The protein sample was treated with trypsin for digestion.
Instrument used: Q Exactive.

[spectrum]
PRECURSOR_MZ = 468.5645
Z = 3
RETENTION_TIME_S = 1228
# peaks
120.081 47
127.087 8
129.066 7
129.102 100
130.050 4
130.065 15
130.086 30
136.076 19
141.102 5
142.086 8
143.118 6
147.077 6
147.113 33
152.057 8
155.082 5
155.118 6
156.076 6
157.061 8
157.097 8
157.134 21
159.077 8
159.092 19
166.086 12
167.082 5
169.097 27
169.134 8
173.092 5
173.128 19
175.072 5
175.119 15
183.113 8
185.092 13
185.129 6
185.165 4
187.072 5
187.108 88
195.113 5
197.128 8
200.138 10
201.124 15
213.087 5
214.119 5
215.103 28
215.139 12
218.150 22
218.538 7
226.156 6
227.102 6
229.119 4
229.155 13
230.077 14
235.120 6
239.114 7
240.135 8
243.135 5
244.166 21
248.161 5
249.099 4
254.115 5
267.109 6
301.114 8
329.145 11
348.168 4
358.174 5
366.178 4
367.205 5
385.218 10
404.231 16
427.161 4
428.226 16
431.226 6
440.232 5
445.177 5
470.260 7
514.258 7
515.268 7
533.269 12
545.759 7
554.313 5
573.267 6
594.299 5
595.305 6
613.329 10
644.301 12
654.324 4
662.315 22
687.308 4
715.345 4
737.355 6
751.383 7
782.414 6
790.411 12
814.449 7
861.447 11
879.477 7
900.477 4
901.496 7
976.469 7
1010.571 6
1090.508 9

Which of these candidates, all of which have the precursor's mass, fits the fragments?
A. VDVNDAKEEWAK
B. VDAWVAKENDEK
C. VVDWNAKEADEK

The answer is A, VDVNDAKEEWAK.

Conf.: very high, 99%
Assignments: {"y1-H2O": 129.102, "y1-NH3": 130.086, "y1": 147.113, "immonium W": 159.092, "a2": 187.108, "y2-H2O": 200.138, "y2-NH3": 201.124, "b2": 215.103, "y2": 218.150, "int. NDA": 301.114, "int. DVN": 329.145, "y3": 404.231, "y7^2+": 431.226, "y4-H2O": 515.268, "y4": 533.269, "y9^2+": 545.759, "int. KEEW": 573.267, "y10^2+": 595.305, "y5-H2O": 644.301, "y5": 662.315, "y6": 790.411, "y7": 861.447, "y8": 976.469, "y9": 1090.508}